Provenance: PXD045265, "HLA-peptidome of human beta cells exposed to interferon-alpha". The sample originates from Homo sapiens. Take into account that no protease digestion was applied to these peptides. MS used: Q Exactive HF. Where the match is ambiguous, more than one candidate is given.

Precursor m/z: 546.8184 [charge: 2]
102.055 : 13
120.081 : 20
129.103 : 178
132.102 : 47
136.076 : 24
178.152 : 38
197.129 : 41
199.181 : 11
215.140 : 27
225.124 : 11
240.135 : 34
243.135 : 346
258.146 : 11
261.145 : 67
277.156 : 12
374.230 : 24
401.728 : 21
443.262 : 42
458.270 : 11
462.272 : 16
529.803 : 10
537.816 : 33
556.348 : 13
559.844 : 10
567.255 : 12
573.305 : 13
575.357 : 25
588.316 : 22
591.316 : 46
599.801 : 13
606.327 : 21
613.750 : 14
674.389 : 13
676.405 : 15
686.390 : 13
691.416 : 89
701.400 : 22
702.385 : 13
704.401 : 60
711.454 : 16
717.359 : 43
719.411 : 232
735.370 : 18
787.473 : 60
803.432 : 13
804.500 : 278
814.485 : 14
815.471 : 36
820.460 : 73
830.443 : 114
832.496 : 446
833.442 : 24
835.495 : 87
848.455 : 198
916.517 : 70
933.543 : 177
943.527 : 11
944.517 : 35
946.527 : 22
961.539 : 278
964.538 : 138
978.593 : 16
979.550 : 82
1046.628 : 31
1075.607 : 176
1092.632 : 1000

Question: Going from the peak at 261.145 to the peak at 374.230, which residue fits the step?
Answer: Spacing 113.085 -> leucine or isoleucine (L/I), residue mass 113.084.

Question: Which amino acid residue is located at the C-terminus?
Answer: Leucine or isoleucine, symbol L/I.

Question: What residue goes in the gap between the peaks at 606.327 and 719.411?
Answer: With a residue mass of 113.084, leucine or isoleucine (L/I) matches the gap of 113.084.

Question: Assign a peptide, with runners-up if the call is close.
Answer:
* KEGKYIIEL (firm, 99%)

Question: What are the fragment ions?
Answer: 1092.63 = prec; 832.50 = b7; 243.14 = y2-H2O; 804.50 = a7; 961.54 = b8; 719.41 = b6; 933.54 = a8; 964.54 = y8; 691.42 = a6; 835.50 = y7; 261.15 = y2; 132.10 = y1; 443.26 = b4; 815.47 = b7-NH3; 944.52 = b8-NH3; 240.14 = b2-H2O; 537.82 = prec-H2O^2+; 136.08 = Imm-Y; 374.23 = y3; 946.53 = y8-H2O; 588.32 = b5-H2O; 701.40 = b6-H2O; 606.33 = b5; 462.27 = int(GKYI); 814.49 = b7-H2O; 702.39 = b6-NH3; 102.06 = Imm-E; 258.15 = b2; 943.53 = b8-H2O

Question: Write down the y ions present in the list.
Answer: y1, y2, y3, y7 and y8.

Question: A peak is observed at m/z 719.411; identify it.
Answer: The peak at m/z 719.411 is b6: the first 6 residues (KEGKYI), charge 1+.